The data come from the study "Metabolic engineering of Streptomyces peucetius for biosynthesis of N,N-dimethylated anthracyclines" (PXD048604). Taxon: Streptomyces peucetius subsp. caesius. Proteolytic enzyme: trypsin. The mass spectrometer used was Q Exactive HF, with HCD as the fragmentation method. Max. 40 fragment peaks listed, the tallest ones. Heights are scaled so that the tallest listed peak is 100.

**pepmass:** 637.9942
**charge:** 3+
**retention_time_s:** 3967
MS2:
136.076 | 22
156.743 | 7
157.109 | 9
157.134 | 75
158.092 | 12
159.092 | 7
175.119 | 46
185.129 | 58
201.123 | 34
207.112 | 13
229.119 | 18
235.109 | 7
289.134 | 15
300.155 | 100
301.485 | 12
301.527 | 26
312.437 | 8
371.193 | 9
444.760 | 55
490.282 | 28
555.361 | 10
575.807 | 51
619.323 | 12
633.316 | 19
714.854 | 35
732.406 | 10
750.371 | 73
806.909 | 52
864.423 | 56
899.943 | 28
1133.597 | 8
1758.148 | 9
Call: LADLAYDFDRLEALMR, very strong
Modified residues: none
Chemical formula: C85H134N22O26S
Calculated monoisotopic mass: 1910.9560 Da
Precursor error: +2.5 ppm
Explained intensity: 90%
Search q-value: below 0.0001
Protein: PhzF family phenazine biosynthesis protein (OGH68_30175, A0ABY6IEA9)
Residues: 180-195
Species: Streptomyces peucetius
Assignments:
136.076 Imm-Y
157.109 y1-H2O
157.134 a2
158.092 y1-NH3
175.119 y1
185.129 b2
201.123 internal DL-CO
207.112 internal AY-CO
229.119 internal DL
235.109 internal AY
289.134 y2-NH3
300.155 b3
371.193 internal ADLA
444.760 y7++
490.282 y4
575.807 y9++
619.323 y5
633.316 y10++
714.854 y11++
732.406 y6
750.371 y12++
806.909 y13++
864.423 y14++
899.943 y15++